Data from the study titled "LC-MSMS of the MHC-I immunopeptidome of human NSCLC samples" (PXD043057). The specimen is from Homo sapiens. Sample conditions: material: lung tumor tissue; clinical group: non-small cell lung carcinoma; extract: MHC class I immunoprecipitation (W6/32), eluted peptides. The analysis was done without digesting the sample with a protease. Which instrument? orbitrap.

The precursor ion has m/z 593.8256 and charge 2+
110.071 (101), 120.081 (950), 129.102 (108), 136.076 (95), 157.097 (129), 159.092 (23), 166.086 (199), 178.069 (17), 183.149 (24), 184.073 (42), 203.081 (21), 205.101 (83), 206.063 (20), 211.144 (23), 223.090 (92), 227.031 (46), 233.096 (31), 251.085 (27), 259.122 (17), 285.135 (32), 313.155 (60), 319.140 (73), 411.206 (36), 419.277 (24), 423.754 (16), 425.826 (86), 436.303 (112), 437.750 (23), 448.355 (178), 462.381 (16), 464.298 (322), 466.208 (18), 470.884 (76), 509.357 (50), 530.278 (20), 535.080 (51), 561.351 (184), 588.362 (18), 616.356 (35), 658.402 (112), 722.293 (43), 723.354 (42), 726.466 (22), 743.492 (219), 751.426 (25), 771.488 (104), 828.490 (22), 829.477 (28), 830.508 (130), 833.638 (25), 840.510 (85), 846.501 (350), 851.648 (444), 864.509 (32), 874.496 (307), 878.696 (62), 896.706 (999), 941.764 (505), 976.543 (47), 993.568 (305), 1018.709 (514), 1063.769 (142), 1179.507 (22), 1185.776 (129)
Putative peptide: RPPLPPLCFF
Match probability: 0.99
Could also be: none
Mods: none; Monoisotopic mass: 1185.6369 Da; Cleavages seen: 6 of 9; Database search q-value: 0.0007; Protein match: Lysosomal alpha-mannosidase (MAN2B1, O00754); Observed mass: 1185.637 Da
Ion assignments:
| m/z | ion |
|---|---|
| 120.08 | Imm-F |
| 166.09 | y1 |
| 313.16 | y2 |
| 411.21 | internal-PPLC |
| 436.30 | a4 |
| 437.75 | b8^2 |
| 464.30 | b4 |
| 561.35 | b5 |
| 658.40 | b6 |
| 723.35 | y6 |
| 743.49 | a7 |
| 771.49 | b7 |
| 846.50 | a8 |
| 874.50 | b8 |